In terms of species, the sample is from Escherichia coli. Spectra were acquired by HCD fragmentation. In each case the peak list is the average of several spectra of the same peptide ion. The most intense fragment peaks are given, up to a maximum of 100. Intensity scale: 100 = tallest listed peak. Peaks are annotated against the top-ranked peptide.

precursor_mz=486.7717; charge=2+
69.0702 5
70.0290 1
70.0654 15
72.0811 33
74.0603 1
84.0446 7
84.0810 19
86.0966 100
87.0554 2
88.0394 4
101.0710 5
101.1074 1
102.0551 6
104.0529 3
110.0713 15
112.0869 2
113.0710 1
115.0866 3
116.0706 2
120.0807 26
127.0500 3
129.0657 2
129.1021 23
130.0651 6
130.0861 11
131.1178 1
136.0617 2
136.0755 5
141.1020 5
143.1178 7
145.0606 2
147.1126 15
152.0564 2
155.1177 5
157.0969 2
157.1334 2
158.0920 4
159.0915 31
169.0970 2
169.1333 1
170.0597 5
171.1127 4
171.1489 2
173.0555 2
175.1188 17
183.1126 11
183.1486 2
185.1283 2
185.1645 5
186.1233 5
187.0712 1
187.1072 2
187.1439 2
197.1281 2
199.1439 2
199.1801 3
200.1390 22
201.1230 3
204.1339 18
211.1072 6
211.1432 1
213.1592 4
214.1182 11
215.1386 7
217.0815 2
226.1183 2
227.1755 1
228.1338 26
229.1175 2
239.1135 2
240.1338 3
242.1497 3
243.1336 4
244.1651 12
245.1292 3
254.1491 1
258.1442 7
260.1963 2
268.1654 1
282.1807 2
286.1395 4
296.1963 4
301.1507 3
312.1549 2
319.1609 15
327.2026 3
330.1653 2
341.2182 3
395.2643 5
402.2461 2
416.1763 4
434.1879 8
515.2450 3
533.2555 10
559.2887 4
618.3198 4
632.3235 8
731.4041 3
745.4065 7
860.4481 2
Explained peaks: {"72.0811": "V immonium", "84.0810": "K-17 immonium", "86.0966": "L/I immonium", "87.0554": "N immonium", "88.0394": "D immonium", "101.1074": "K immonium", "129.1021": "y_1-18", "130.0861": "y_1-17", "145.0606": "int. N[+0.9840]G-28", "147.1126": "y_1", "171.1489": "int. VV-28", "173.0555": "int. N[+0.9840]G", "185.1645": "int. LV-28", "186.1233": "y_2-18", "187.1072": "y_2-17", "199.1439": "int. VV", "200.1390": "a_2", "204.1339": "y_2", "211.1072": "b_2-17", "213.1592": "int. LV", "228.1338": "b_2", "301.1507": "y_3-18", "319.1609": "y_3", "327.2026": "int. NLV", "341.2182": "b_3", "416.1763": "y_4-18", "434.1879": "y_4", "515.2450": "y_5-18", "533.2555": "y_5", "632.3235": "y_6", "745.4065": "y_7"}
Best hit: INLVVDN[+0.9840]GK
Posterior probability: 99%
Modified residues: deamidation on N7 | Share of listed intensity explained: 53% | Taxon: Escherichia coli | Order not fixed by the main ion series: I1-N2